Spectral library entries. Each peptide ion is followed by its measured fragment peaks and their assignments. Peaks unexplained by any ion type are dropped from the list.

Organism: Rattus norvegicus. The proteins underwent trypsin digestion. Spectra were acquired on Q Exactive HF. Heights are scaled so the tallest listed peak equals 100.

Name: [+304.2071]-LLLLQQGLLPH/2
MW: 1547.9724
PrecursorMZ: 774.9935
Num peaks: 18
110.071 27 H immonium
156.077 65 y1
186.087 5 internal QG
235.119 66 y2-18
242.150 5 internal LQ
253.130 100 y2
305.215 13 whole tag
390.304 5 a1
418.299 22 b1
531.383 34 b2
644.467 73 b3
757.552 78 b4
885.610 43 b5
1013.669 17 b6
1070.691 81 b7
1155.780 13 a8
1183.775 36 b8
1296.859 12 b9
Estimated confidence: 0.99

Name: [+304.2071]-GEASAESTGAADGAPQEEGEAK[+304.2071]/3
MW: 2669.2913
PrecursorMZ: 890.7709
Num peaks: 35
226.119 19 internal PQ
355.161 13 internal PQE
451.320 21 y1
484.203 9 internal PQEE
491.278 5 b2
522.357 23 y2
562.316 8 b3
631.337 5 b4-18
649.347 15 b4
651.400 7 y3
670.267 4 internal PQEEGE
702.374 11 b5-18
708.421 31 y4
720.385 24 b5
837.463 19 y5
849.427 46 b6
918.449 10 b7-18
936.459 18 b7
948.496 5 y6-18
966.506 23 y6
1019.496 14 b8-18
1037.506 11 b8
1076.515 28 b9-18
1094.528 9 b9
1165.565 18 b10
1173.605 5 y8-18
1174.592 6 y8-17
1191.617 100 y8
1236.603 7 b11
1319.677 4 y10
1351.630 10 b12
1408.652 14 b13
1451.694 8 a14
1461.678 5 b14-18
1479.688 22 b14
Estimated confidence: 0.99

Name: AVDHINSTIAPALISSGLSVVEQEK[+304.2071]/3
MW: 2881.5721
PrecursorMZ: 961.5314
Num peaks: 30
169.097 15 internal AP
240.134 7 internal APA
282.181 16 internal IAP
305.215 7 whole tag
423.199 7 b4
451.320 45 y1
536.283 11 b5
580.363 31 y2
691.395 8 y3-17
708.422 25 y3
708.897 7 b14^2
819.452 12 y4-18
820.392 12 b8-18
838.405 11 b8
933.478 21 b9-18
936.533 53 y5
951.490 35 b9
1004.517 6 b10-18
1022.527 100 b10
1035.602 14 y6
1119.580 15 b11
1122.634 25 y7
1172.600 6 b12-18
1190.617 62 b12
1275.707 6 y9-17
1292.741 6 y9
1303.702 49 b13
1416.787 12 b14
1466.803 9 y11
1503.815 8 b15
Estimated confidence: 0.99

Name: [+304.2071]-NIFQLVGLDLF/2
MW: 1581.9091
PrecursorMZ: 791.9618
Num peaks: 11
120.081 76 F immonium
286.140 18 internal GLD
305.214 22 whole tag
419.257 11 b1
504.348 12 a2
532.342 43 b2
679.409 32 b3
807.468 100 b4
920.552 37 b5
1019.617 8 b6
1076.644 9 b7
Estimated confidence: 0.99